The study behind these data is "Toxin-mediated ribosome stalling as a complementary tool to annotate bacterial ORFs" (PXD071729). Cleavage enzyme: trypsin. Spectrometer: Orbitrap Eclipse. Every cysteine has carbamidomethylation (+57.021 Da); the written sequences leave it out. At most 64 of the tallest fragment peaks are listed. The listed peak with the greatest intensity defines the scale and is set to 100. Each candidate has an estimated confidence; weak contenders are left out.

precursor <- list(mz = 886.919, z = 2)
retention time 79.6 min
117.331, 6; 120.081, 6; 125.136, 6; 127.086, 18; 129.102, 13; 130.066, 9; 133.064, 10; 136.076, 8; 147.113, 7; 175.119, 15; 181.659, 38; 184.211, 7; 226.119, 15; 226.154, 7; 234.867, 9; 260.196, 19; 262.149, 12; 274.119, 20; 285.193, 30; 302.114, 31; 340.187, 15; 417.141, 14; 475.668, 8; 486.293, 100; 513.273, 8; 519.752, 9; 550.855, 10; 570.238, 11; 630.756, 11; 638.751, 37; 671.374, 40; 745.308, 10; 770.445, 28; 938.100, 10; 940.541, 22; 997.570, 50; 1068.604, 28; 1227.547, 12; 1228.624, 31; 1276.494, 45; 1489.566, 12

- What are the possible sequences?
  {"DWDQCAGGIVGQPEIK": "firm"}

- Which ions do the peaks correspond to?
  y1-H2O at 129.102 | y1 at 147.113 | int QP at 226.119 | y2 at 260.196 | a2 at 274.119 | b2 at 302.114 | int PEI at 340.187 | b3 at 417.141 | y4 at 486.293 | y6 at 671.374 | y7 at 770.445 | y9 at 940.541 | y10 at 997.570 | y11 at 1068.604

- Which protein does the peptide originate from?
  Possible carboxylase (Rv1722, P71980), residues 205 to 220.

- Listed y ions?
  y1, y2, y4, y6, y7, y9, y10 and y11.